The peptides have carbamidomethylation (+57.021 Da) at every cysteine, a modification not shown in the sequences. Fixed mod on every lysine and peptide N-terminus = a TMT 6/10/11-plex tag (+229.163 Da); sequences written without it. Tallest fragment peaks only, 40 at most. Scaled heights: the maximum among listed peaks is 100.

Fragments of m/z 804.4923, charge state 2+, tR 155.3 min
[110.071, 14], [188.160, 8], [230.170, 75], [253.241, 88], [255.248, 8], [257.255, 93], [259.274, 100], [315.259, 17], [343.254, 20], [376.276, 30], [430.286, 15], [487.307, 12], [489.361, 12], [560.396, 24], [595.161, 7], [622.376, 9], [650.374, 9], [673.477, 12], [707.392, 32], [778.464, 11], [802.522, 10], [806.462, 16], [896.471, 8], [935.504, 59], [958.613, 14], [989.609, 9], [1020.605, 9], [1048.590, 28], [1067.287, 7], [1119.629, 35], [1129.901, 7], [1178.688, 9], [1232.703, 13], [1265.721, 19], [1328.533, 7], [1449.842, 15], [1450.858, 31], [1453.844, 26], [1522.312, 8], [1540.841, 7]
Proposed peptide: LSGYGVELAIK
Confidence in the match: high, 99%
Calculated mass: 1606.9700 Da; Error: +0.0 ppm; Bonds covered: 10 of 10; Organism: Mytilus galloprovincialis; Neutral mass: 1606.970 Da
Peak labels:
[110.071, 14] unassigned, [188.160, 8] unassigned, [230.170, 75] intact tag, [253.241, 88] unassigned, [255.248, 8] unassigned, [257.255, 93] unassigned, [259.274, 100] unassigned, [315.259, 17] a1, [343.254, 20] b1, [376.276, 30] y1, [430.286, 15] b2, [487.307, 12] b3, [489.361, 12] y2, [560.396, 24] y3, [595.161, 7] unassigned, [622.376, 9] a4, [650.374, 9] b4, [673.477, 12] y4, [707.392, 32] b5, [778.464, 11] a6, [802.522, 10] y5, [806.462, 16] b6, [896.471, 8] unassigned, [935.504, 59] b7, [958.613, 14] y7, [989.609, 9] unassigned, [1020.605, 9] unassigned, [1048.590, 28] b8, [1067.287, 7] unassigned, [1119.629, 35] b9, [1129.901, 7] unassigned, [1178.688, 9] y9, [1232.703, 13] b10, [1265.721, 19] y10, [1328.533, 7] unassigned, [1449.842, 15] unassigned, [1450.858, 31] unassigned, [1453.844, 26] unassigned, [1522.312, 8] unassigned, [1540.841, 7] unassigned

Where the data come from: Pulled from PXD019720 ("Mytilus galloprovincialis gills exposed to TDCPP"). Sample: Mytilus galloprovincialis. The peptides result from digestion with trypsin. These spectra were measured on LTQ Orbitrap Elite.